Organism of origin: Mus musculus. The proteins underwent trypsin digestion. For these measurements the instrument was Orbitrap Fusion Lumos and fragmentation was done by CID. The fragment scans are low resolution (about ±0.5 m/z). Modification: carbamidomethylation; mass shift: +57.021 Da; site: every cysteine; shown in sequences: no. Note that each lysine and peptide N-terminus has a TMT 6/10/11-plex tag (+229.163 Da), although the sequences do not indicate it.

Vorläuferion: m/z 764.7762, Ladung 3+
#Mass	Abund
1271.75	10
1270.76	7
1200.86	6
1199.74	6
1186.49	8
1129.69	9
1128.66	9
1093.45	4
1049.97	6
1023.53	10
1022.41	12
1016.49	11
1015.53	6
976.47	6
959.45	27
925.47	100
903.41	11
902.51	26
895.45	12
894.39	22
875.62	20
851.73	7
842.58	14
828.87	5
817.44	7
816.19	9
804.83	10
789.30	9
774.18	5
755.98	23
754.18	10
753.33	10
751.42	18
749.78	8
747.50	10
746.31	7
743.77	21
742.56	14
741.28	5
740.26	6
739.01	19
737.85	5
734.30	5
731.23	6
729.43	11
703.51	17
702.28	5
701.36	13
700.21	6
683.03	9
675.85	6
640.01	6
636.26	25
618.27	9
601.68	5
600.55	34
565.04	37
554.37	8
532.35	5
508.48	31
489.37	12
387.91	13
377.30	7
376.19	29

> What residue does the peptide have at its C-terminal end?
Lysine [K].

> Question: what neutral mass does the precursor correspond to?
(m/z − 1.00728) × 3 = 2291.307 Da.

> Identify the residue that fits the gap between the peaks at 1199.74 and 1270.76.
They sit 71.02 apart, and that matches alanine (A) (residue mass 71.04).

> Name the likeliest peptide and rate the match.
FVGGIAQIIAAQEEM(+15.99)LK (high, 99%)

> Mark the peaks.
565.04	b9²⁺
600.55	b10²⁺
508.48	b8²⁺
376.19	y1
959.45	b16²⁺
902.51	b7 or b15²⁺
636.26	y3
894.39	y5
703.51	b5
489.37	y2
895.45	y5+i
1022.41	y6
1128.66	b9
618.27	y3-H2O
1270.76	b11
1199.74	b10
1015.53	b8
828.87	b14²⁺
1093.45	y7

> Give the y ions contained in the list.
y1, y2, y3, y5, y6 and y7.

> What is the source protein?
Talin 2 (Tln2, A0A1L1SQ51), residues 2496 to 2512.

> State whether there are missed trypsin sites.
No missed cleavages.